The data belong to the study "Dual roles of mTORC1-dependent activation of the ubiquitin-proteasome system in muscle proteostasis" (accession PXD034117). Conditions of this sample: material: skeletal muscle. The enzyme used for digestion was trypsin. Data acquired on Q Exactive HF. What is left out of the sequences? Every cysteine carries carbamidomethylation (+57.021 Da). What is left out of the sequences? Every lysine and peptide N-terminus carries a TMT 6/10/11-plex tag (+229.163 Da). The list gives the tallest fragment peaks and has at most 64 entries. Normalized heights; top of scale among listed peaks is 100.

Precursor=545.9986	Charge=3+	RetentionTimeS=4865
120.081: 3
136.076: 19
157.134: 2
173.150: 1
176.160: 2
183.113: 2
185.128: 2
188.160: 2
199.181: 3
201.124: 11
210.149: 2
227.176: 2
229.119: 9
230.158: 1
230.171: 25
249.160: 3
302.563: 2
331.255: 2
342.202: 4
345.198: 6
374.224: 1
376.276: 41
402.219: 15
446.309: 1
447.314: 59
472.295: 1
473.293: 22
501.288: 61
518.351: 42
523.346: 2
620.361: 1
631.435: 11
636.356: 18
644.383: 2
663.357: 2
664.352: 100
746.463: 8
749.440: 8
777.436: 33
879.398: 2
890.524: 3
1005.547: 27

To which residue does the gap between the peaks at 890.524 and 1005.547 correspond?
With a residue mass of 115.027, aspartate (D) matches the gap of 115.023.

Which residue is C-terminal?
Lysine, written K.

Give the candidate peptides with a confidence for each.
1) DGVYILDLAAK (high, 99%)

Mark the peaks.
- 664.352: b4
- 501.288: b3
- 447.314: y2
- 518.351: y3
- 376.276: y1
- 777.436: b5
- 1005.547: b7
- 230.171: cleaved tag
- 473.293: a3
- 136.076: immonium Y
- 636.356: a4
- 402.219: b2
- 631.435: y4
- 201.124: int(LD-CO)
- 229.119: int(LD)
- 746.463: y5
- 749.440: a5
- 345.198: b1
- 342.202: int(ILD)
- 890.524: b6
- 199.181: int(IL-CO)
- 227.176: int(IL)
- 185.128: int(LA)
- 157.134: int(LA-CO)
- 374.224: a2